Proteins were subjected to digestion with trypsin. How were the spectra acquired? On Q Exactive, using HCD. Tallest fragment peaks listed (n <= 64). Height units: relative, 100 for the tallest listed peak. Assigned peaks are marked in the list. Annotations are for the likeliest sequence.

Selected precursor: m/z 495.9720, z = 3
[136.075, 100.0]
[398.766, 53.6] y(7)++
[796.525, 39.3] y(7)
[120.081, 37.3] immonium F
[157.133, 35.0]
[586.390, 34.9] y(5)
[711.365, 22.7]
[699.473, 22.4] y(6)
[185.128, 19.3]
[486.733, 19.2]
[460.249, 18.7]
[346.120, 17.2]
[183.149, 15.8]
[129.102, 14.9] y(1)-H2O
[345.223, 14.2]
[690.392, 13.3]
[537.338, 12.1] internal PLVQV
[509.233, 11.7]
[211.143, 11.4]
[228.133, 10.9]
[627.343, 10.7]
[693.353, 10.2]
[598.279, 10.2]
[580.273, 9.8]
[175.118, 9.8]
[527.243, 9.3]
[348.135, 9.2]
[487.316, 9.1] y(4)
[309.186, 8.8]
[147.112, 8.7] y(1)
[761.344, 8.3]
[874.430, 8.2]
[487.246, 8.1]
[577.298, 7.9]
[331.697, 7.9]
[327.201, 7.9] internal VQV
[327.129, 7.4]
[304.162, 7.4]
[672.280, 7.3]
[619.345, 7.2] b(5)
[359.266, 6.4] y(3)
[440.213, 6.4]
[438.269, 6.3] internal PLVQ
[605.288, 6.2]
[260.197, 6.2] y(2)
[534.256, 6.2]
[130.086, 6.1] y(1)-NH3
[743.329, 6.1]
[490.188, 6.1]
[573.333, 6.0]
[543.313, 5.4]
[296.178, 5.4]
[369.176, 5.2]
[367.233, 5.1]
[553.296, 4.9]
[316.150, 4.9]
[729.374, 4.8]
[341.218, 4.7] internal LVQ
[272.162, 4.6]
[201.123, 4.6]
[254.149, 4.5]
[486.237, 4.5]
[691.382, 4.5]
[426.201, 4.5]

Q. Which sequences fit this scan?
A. IKETFAPLVQVLK
Match confidence: 0.99
Close rivals: none in contention

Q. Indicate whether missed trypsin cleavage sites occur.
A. Missed after K2; count 1.

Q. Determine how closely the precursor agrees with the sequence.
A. The calculated value is m/z 495.9728, and the resulting error is -1.7 ppm.

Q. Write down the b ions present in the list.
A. b5.

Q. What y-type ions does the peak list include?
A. y1, y2, y3, y4, y5, y6 and y7.